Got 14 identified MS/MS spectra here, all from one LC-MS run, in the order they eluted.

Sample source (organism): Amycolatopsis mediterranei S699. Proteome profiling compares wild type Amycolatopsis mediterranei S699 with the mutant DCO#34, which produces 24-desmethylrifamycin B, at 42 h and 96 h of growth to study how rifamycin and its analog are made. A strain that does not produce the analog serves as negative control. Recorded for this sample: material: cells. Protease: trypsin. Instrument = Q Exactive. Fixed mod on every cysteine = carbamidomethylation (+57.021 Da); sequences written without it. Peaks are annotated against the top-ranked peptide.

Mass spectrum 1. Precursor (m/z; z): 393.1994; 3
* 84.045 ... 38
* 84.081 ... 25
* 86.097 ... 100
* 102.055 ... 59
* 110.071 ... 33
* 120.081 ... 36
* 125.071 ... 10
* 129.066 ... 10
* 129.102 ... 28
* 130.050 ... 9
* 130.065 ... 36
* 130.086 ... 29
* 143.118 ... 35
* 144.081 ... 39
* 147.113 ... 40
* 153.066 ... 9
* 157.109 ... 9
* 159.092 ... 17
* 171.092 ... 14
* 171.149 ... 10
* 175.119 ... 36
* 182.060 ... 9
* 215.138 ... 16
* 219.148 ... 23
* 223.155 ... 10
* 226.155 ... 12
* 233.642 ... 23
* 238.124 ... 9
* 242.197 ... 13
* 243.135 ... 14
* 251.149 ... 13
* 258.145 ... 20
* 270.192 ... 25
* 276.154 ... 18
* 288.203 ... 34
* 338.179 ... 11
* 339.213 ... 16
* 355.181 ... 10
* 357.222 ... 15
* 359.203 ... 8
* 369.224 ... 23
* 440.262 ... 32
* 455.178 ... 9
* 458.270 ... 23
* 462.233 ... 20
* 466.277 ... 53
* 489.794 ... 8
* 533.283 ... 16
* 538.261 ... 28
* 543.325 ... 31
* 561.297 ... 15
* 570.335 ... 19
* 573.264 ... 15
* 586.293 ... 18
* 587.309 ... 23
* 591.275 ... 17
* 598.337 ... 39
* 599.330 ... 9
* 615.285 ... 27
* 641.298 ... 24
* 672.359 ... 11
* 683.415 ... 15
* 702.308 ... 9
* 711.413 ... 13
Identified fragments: 84.045: imm(E-18); 84.081: imm(K-17); 86.097: imm(L/I); 102.055: imm(E); 129.102: y1-18; 130.086: y1-17; 147.113: y1; 159.092: imm(W); 242.197: a2; 258.145: y2-18; 270.192: b2; 276.154: y2; 339.213: b3-18; 357.222: b3; 440.262: b4-18; 458.270: b4; 462.233: y3; 573.264: y4-18; 587.309: b5; 591.275: y4; 702.308: y5-18
Proposed peptide: RISTEEWEK
Posterior probability: 0.99
Close rivals: nothing close
Error: -1.0 ppm

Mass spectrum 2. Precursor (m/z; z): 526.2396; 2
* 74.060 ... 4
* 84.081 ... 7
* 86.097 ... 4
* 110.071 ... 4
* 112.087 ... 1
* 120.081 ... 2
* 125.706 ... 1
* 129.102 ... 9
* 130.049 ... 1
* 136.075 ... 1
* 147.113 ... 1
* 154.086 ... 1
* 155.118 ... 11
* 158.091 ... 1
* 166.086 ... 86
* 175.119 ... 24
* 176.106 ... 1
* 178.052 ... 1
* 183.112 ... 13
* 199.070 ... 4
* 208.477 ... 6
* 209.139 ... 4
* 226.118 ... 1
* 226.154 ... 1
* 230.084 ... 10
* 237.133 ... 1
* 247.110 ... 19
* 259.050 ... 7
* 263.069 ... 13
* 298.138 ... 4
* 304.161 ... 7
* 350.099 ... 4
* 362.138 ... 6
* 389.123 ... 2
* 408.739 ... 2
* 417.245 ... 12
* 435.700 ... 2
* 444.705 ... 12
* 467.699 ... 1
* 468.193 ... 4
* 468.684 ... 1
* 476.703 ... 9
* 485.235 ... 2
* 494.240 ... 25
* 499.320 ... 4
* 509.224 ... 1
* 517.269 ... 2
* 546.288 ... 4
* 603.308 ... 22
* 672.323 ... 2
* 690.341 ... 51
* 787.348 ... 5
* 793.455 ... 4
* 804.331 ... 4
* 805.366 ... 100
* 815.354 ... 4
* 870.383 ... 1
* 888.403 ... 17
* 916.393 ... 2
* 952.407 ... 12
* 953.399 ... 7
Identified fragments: 86.097: imm(L/I); 112.087: imm(R-17); 158.091: y1-17; 175.119: y1; 183.112: b2-64; 247.110: b2; 263.069: internal M[Oxidation]D; 298.138: b3-64; 304.161: y2; 350.099: internal M[Oxidation]DS; 362.138: b3; 417.245: y3; 444.705: y8-64(2+); 467.699: y8-18(2+); 468.193: y8-17(2+); 476.703: y8(2+); 494.240: parent-64(2+); 546.288: y4; 603.308: y5; 672.323: y6-18; 690.341: y6; 805.366: y7; 888.403: y8-64; 952.407: y8
Proposed peptide: VM[Oxidation]DSGELER
Posterior probability: 0.99
Close rivals: nothing close
Error: -0.5 ppm

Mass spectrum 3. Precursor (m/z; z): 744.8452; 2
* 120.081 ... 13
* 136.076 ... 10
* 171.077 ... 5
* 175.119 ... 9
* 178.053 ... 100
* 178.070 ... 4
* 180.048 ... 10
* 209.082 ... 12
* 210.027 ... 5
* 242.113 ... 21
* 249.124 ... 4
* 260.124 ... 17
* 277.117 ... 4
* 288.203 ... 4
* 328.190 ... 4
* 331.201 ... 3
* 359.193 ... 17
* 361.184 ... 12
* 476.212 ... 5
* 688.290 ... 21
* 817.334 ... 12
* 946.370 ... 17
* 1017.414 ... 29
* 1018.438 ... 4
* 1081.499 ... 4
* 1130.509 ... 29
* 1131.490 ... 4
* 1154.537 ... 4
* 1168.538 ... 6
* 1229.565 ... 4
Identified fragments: 171.077: b2-18; 175.119: y1; 242.113: b3-18; 260.124: b3; 359.193: b4; 361.184: y3; 476.212: y4; 688.290: y6; 817.334: y7; 946.370: y8; 1017.414: y9; 1229.565: y11
Proposed peptide: STAVLAEEPDDGER
Posterior probability: 0.99
Close rivals: nothing close
Error: +1.3 ppm

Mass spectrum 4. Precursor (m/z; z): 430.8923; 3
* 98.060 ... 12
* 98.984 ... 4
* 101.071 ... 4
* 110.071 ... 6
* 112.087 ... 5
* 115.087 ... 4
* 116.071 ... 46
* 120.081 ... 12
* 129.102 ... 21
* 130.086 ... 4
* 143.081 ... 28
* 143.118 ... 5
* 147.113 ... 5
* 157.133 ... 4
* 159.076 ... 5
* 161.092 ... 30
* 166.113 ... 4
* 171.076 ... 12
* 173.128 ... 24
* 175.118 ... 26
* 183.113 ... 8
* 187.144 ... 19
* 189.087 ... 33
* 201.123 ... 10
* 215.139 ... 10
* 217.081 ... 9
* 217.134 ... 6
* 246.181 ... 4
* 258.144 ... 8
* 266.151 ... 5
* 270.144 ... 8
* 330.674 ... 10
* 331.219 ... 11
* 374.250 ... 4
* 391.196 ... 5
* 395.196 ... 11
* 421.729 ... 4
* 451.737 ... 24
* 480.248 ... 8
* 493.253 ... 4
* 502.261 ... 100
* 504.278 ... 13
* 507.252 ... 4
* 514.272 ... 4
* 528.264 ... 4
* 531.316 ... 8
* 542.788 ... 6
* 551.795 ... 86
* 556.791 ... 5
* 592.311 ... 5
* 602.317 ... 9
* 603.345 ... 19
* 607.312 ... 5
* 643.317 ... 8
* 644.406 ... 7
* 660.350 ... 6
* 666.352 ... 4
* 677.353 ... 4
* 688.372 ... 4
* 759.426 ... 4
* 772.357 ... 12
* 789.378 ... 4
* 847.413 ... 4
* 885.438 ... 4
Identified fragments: 112.087: imm(R-17); 161.092: a2; 166.113: y2(2+); 171.076: b2-18; 173.128: internal TV-28; 175.118: y1; 183.113: internal TV-18; 187.144: internal TL-28; 189.087: b2; 201.123: internal TV; 215.139: internal TL; 266.151: y4(2+); 270.144: b3-18; 330.674: y5(2+); 331.219: y2; 395.196: y6(2+); 451.737: y7(2+); 493.253: y8-18(2+); 502.261: y8(2+); 514.272: y4-17; 542.788: y9-18(2+); 551.795: y9(2+); 602.317: y10(2+); 643.317: y5-17; 772.357: y6-17; 789.378: y6; 885.438: y7-17
Proposed peptide: STVTLEEAERR
Posterior probability: 0.99
Close rivals: nothing close
Error: -1.9 ppm

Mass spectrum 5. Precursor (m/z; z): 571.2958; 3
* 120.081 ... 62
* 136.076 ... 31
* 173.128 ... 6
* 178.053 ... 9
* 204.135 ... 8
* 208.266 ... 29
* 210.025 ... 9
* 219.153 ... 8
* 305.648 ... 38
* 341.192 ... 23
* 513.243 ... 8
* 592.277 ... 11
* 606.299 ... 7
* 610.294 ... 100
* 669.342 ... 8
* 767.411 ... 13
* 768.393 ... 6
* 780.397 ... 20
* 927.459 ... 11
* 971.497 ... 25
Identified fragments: 120.081: imm(F); 136.076: imm(Y); 204.135: y2; 305.648: y6(2+); 341.192: y3; 513.243: y5; 592.277: y6-18; 610.294: y6; 767.411: b7-18; 768.393: b7-17; 780.397: y8; 927.459: y9; 971.497: b9-18
Proposed peptide: QPLYPSVFGLPGDHGK
Posterior probability: 0.90
Close rivals: nothing close
Error: -4.3 ppm

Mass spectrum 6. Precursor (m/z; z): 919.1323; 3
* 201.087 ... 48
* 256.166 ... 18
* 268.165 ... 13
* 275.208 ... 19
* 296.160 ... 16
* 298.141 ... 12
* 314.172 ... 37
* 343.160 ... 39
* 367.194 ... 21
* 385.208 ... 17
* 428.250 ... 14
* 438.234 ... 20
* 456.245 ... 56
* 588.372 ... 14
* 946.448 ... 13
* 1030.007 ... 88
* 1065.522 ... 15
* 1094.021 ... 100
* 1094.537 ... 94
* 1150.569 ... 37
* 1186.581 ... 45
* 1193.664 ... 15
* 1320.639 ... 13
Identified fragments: 201.087: b2; 256.166: internal ALA; 275.208: y2; 296.160: b3-18; 298.141: internal PAE; 314.172: b3; 367.194: b4-18; 385.208: b4; 428.250: a5; 438.234: b5-18; 456.245: b5; 588.372: y5; 1030.007: y19(2+); 1065.522: y20(2+); 1094.021: y21(2+); 1150.569: y22(2+); 1320.639: y11
Proposed peptide: EALAAIGAPAELADAAHSTEYDEALKK
Posterior probability: 0.90
Close rivals: nothing close
Error: +1.4 ppm

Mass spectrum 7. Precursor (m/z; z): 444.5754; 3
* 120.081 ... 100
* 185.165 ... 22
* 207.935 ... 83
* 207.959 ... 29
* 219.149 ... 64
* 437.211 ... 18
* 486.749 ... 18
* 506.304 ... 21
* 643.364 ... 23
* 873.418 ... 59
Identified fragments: 120.081: imm(F); 219.149: a2; 437.211: y7(2+); 486.749: y8(2+); 506.304: y4; 643.364: y5; 873.418: y7
Proposed peptide: VFLVDDHALFR
Posterior probability: 0.90
Close rivals: nothing close
Error: +0.7 ppm

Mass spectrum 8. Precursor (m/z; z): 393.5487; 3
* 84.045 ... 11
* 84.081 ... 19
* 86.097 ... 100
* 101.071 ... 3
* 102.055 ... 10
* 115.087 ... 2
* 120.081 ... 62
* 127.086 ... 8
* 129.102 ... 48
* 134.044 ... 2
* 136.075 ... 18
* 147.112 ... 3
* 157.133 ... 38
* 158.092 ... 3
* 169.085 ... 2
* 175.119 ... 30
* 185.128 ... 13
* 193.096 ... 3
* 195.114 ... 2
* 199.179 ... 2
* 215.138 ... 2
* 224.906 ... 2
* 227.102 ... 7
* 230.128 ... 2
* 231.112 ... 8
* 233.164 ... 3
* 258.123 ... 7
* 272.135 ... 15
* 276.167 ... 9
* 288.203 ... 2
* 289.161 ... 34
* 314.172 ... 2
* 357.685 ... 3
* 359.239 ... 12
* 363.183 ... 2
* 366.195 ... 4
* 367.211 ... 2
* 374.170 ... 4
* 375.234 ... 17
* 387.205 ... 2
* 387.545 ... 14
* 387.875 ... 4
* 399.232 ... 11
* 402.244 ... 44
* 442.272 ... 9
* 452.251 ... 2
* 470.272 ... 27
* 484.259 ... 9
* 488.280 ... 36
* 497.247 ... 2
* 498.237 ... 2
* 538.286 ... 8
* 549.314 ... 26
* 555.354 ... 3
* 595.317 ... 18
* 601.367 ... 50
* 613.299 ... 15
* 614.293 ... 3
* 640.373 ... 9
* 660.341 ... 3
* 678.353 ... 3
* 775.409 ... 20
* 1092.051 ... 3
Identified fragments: 84.045: imm(E-18); 84.081: imm(K-17); 86.097: imm(L/I); 101.071: a1; 102.055: imm(E); 120.081: imm(F); 158.092: y1-17; 175.119: y1; 227.102: internal PE; 258.123: b2-18; 272.135: y2-17; 289.161: y2; 374.170: internal PEF; 387.205: b3-17; 387.545: parent-18(3+); 387.875: parent-17(3+); 402.244: y3; 452.251: y7(2+); 484.259: b4-17; 549.314: y4; 613.299: b5-17; 660.341: y5-18; 678.353: y5; 775.409: y6
Proposed peptide: QFKPEFLNR
Posterior probability: 0.99
Close rivals: nothing close
Error: -0.1 ppm

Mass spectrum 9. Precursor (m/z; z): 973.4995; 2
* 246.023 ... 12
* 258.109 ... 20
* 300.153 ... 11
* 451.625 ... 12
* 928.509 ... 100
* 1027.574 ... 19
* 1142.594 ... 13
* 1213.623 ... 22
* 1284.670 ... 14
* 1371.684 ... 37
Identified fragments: 258.109: internal EQ; 300.153: b3; 928.509: y10; 1027.574: y11; 1142.594: y12; 1213.623: y13; 1284.670: y14; 1371.684: y15
Proposed peptide: AVEQFSAADVPASLAGDGLK
Posterior probability: 0.90
Close rivals: nothing close
Error: +2.7 ppm

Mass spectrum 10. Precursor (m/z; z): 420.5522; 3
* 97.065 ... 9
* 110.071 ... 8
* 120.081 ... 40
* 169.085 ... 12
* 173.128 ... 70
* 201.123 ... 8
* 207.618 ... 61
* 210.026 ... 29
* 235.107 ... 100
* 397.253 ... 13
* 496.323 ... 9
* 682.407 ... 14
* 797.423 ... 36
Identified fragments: 110.071: imm(H); 120.081: imm(F); 173.128: internal TV-28; 201.123: internal TV; 235.107: a2; 397.253: y3; 496.323: y4; 682.407: y5; 797.423: y6
Proposed peptide: DFTVDWVHLK
Posterior probability: 0.90
Close rivals: nothing close
Error: +0.1 ppm

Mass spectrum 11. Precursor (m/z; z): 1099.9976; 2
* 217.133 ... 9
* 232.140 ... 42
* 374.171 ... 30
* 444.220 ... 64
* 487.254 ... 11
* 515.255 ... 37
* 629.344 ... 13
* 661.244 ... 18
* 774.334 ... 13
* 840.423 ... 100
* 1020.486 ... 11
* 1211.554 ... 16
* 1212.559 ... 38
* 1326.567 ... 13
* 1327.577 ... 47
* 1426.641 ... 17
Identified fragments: 232.140: y2; 374.171: internal PFE; 444.220: y4; 487.254: internal PFEL; 515.255: y5; 661.244: b6; 774.334: b7; 840.423: y8; 1211.554: y12; 1326.567: y13
Proposed peptide: GDDPFELVDGQADPDLAPDGR
Posterior probability: 0.90
Close rivals: nothing close
Error: +1.9 ppm

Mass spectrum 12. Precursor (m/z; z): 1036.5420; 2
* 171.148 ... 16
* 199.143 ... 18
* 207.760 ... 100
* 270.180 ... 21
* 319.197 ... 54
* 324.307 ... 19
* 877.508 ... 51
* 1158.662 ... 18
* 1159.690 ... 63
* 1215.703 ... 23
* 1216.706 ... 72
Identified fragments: 171.148: a2; 199.143: b2; 270.180: b3; 319.197: y3; 877.508: y8; 1215.703: y12
Proposed peptide: VVANDDDQGPAIANFLITAK
Posterior probability: 0.90
Close rivals: nothing close
Error: +5.2 ppm

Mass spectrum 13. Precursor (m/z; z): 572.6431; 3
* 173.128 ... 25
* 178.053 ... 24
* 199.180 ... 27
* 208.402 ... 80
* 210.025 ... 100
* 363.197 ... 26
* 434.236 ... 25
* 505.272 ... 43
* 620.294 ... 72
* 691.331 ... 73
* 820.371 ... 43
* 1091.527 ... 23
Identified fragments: 199.180: a2; 363.197: y3; 434.236: y4; 505.272: y5; 620.294: y6; 691.331: y7; 820.371: y8; 1091.527: y11
Proposed peptide: LLDVIAASLEADAASTR
Posterior probability: 0.90
Close rivals: nothing close
Error: -1.5 ppm

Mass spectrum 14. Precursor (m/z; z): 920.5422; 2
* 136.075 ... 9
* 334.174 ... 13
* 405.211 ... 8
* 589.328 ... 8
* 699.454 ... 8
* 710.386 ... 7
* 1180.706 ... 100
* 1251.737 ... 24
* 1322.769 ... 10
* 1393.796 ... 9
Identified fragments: 136.075: imm(Y); 334.174: b3; 405.211: internal GYLA; 589.328: b6; 699.454: y6; 1180.706: y11; 1251.737: y12; 1322.769: y13; 1393.796: y14
Proposed peptide: LGYLAAAPAVVDALQLVR
Posterior probability: 0.90
Close rivals: nothing close
Error: +4.4 ppm